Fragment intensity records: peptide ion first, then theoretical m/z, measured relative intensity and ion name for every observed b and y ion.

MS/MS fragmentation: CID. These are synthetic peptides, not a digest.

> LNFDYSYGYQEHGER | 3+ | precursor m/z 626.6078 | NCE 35
228.134 9 b2
375.203 3 b3
459.707 1 y7++
488.218 7 y8++
490.230 3 b4
569.749 5 y9++
613.265 23 y10++
653.293 2 b5
694.797 32 y11++
752.310 29 y12++
825.845 100 y13++
882.866 17 y14++

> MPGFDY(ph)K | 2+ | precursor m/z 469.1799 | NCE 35
229.101 5 b2
286.122 2 b3
355.133 1 y5++
390.142 50 y2
403.660 100 y6++
433.190 3 b4
505.169 7 y3
548.217 44 b5
652.238 3 y4
709.259 32 y5
791.247 2 b6
806.312 48 y6

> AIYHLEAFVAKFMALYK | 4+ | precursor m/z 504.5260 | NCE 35
185.128 2 b2
406.563 1 y10+++
486.273 3 y8++
535.807 3 y9++
609.341 2 y10++
610.992 100 y15+++
644.860 2 y11++
648.687 5 y16+++
765.923 2 y13++

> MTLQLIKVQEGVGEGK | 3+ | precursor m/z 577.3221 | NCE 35
204.134 6 y2
233.095 12 b2
338.169 2 y7++
346.180 7 b3
390.198 16 y4
402.198 4 y8++
414.754 2 b7++
451.733 15 y9++
464.288 7 b8++
474.238 16 b4
489.267 10 y5
515.780 54 y10++
528.318 17 b9++
546.288 24 y6
572.322 12 y11++
587.322 9 b5
621.350 3 b11++
628.864 78 y12++
670.884 5 b12++
675.331 23 y7
692.893 92 y13++
699.395 4 b13++
700.406 29 b6
749.435 100 y14++
763.916 10 b14++
792.427 5 b15++
799.959 56 y15++
803.389 10 y8
828.501 6 b7
902.458 15 y9
927.570 17 b8
1055.628 3 b9
1184.671 1 b10

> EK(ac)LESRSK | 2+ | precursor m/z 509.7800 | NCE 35
147.113 7 y1
234.145 7 y2
239.143 2 y4++
271.645 19 b4++
300.155 34 b2
303.664 2 y5++
315.161 3 b5++
360.206 8 y6++
390.246 14 y3
393.211 5 b6++
413.239 23 b3
436.727 6 b7++
445.259 56 y7++
477.278 97 y4
542.282 8 b4
606.321 67 y5
629.314 9 b5
719.405 100 y6
785.415 7 b6
872.447 25 b7
889.510 10 y7